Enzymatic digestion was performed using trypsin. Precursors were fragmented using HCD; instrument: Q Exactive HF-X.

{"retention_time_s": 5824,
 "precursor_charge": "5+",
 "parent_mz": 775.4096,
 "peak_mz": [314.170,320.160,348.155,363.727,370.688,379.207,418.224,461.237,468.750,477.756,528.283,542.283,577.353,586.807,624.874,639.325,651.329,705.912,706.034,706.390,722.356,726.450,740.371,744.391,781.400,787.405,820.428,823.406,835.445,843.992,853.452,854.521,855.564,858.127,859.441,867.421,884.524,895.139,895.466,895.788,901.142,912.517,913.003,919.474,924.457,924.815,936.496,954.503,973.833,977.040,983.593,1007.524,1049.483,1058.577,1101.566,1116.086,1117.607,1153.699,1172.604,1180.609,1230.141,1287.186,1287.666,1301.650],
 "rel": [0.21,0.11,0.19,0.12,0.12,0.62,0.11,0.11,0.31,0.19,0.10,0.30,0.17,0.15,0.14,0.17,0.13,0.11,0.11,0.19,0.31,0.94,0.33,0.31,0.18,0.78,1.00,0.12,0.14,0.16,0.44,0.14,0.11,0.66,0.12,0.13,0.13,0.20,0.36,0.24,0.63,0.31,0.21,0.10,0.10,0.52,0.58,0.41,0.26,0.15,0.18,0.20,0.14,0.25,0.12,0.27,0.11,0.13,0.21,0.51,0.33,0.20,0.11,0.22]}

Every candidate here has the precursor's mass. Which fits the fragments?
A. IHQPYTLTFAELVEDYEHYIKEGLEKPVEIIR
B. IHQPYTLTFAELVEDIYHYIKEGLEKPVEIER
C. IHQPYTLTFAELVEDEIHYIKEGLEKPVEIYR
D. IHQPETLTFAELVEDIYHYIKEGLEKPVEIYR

Selected: A, IHQPYTLTFAELVEDYEHYIKEGLEKPVEIIR. For the b and y ions, the match counts are 34 for A, 25 for B, 25 for C and 1 for D.

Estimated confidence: 0.99
Peak assignments: internal-AEL (314.170), b(5)^2 (320.160), internal-FAE (348.155), y(6)^2 (363.727), b(6)^2 (370.688), b(3) (379.207), b(7)-H2O^2 (418.224), internal-FAEL (461.237), b(8)-H2O^2 (468.750), b(8)^2 (477.756), b(9)-H2O^2 (542.283), y(10)^2 (577.353), b(10)^2 (586.807), b(5) (639.325), b(11)^2 (651.329), y(12)^2 (705.912), b(6)-H2O (722.356), y(6) (726.450), b(6) (740.371), y(18)^3 (744.391), y(19)^3 (787.405), y(20)^3 (820.428), b(7)-H2O (835.445), y(14)^2 (843.992), b(7) (853.452), y(21)^3 (858.127), y(22)^3 (901.142), y(15)^2 (912.517), y(23)^3 (924.815), b(8)-H2O (936.496), b(8) (954.503), y(24)^3 (973.833), y(16)^2 (977.040), y(8) (983.593), y(25)^3 (1007.524), y(17)^2 (1058.577), b(9) (1101.566), y(18)^2 (1116.086), y(10) (1153.699), b(10) (1172.604), y(19)^2 (1180.609), y(20)^2 (1230.141), b(11) (1301.650)